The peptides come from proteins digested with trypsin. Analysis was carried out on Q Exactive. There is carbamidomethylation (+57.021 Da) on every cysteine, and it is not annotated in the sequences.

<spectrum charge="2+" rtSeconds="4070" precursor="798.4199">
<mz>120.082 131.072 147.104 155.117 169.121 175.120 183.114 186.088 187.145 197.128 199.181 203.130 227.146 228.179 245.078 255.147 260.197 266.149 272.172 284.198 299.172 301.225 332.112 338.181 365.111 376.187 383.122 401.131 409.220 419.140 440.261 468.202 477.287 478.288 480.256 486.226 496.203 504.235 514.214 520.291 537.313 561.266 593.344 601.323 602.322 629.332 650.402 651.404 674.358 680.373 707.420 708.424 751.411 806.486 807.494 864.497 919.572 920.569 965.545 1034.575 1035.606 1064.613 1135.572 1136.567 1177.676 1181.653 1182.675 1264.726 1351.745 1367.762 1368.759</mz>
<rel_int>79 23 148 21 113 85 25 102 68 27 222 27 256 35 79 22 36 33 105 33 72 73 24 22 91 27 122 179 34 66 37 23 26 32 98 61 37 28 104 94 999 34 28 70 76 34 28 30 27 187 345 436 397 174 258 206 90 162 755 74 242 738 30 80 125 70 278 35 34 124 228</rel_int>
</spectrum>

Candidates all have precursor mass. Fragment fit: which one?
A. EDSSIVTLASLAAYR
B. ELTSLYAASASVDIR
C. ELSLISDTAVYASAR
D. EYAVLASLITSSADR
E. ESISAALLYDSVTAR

Which one? A, EDSSIVTLASLAAYR. Matching b and y ions: 15 for A, 1 for B, 1 for C, 1 for D and 1 for E.

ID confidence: 99%
Assigned peaks: 175.120 (y1); 245.078 (b2); 332.112 (b3); 338.181 (y2); 401.131 (b4-H2O); 409.220 (y3); 419.140 (b4); 480.256 (y4); 514.214 (b5-H2O); 593.344 (y5); 680.373 (y6); 751.411 (y7); 864.497 (y8); 965.545 (y9); 1064.613 (y10); 1264.726 (y12); 1351.745 (y13)
Probably co-isolated: LLGQFDLVGIPPAPR, charge 2, m/z 796.96; its peaks: 272.172 (y2); 284.198 (b3); 440.261 (y4); 537.313 (y5); 650.402 (y6); 707.420 (y7); 806.486 (y8); 919.572 (y9)